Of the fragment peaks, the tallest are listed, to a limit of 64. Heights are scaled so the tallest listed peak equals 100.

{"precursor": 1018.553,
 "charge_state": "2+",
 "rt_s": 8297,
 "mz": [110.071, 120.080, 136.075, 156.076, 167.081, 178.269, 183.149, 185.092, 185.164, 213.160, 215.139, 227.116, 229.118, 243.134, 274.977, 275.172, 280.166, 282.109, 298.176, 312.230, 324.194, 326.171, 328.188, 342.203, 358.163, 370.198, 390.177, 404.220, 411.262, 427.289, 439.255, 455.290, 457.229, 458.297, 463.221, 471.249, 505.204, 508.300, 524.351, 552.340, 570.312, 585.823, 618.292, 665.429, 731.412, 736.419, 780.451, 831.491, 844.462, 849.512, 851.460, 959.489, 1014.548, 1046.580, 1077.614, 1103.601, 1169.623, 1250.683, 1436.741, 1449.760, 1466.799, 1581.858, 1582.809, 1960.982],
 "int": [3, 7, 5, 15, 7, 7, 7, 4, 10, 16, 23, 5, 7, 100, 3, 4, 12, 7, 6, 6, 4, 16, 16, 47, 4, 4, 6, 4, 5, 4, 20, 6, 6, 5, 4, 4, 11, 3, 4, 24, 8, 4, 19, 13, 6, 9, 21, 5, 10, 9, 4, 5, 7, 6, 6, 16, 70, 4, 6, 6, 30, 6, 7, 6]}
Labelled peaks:
m/z 156.08: y1
m/z 227.12: y2
m/z 390.18: y3
m/z 505.20: y4
m/z 618.29: y5
m/z 844.46: y7
m/z 959.49: y8
m/z 1169.62: y10
m/z 1466.80: y13
m/z 243.13: b2
m/z 342.20: b3
m/z 455.29: b4
m/z 570.31: b5
m/z 1077.61: b10
m/z 324.19: b3-H2O
m/z 215.14: a2
m/z 167.08: int. PS-H2O
m/z 185.09: int. PS
m/z 185.16: int. VL-CO
m/z 213.16: int. VL
m/z 229.12: int. EV
m/z 280.17: int. PSL-H2O
m/z 298.18: int. PSL
m/z 326.17: int. LDP
m/z 328.19: int. VLD
m/z 411.26: int. SLPI
m/z 439.26: int. LPID
m/z 457.23: int. EVLD
m/z 463.22: int. IDYA
m/z 552.34: int. PIDLI
m/z 665.43: int. PIDLII
m/z 110.07: imm(H)
m/z 136.08: imm(Y)
What it could be:
1) LEVLDPSLPIDLIIDYAH (very high)
PTMs: none
Formula: C95H150N20O29
Calculated monoisotopic mass: 2035.0878 Da
Matched intensity: 73%
Backbone bonds with an ion: 12 of 17
Protein's organism: Staphylococcus aureus
Measured neutral mass: 2035.091 Da
Termini: one end was not made by the enzyme

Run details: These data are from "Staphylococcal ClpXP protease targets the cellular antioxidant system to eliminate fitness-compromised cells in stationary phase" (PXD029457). organism=Staphylococcus aureus. Peptides were generated by digestion with trypsin. MS/MS acquired on Orbitrap Fusion Lumos.